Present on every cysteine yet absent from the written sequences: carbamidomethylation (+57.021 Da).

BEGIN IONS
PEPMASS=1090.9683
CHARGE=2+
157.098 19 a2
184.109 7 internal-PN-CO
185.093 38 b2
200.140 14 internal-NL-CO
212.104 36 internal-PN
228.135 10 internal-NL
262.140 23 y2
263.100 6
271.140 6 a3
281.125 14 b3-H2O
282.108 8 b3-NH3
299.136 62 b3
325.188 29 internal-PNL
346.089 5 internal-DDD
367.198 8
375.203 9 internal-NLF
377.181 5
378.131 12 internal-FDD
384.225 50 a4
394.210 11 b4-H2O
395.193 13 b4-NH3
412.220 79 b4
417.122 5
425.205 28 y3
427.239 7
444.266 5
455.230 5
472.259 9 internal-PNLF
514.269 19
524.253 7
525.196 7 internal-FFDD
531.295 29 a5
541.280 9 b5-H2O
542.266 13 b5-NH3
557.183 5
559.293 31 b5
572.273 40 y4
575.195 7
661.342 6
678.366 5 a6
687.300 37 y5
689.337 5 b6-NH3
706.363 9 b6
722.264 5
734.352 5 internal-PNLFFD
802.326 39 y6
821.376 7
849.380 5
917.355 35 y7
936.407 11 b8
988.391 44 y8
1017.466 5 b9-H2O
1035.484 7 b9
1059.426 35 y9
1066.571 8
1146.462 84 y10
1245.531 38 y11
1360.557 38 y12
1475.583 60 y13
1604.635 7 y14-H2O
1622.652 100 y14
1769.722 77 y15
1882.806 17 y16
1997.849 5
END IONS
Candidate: SPNLFFDDVSAADDDFYDK
Chance of being right: 0.99
Modifications: none | Formula: C98H133N21O36 | Monoisotopic mass: 2179.9222 Da | Error: -0.1 ppm | Explained intensity: 92% | Organism: Streptomyces rimosus | Neutral mass: 2179.922 Da

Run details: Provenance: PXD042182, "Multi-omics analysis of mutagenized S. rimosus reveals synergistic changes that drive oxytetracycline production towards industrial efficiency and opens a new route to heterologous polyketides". Organism: Streptomyces rimosus subsp. rimosus. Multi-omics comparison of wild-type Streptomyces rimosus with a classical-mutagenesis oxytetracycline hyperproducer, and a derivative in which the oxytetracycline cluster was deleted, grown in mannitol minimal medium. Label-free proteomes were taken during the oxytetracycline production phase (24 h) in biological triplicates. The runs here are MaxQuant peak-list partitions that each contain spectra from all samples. Sample conditions: material: cells. Proteolysis: trypsin. Instrument | Q Exactive HF. These are deconvoluted peaks, so an ion of higher charge, the precursor included, can appear at its 1+ m/z.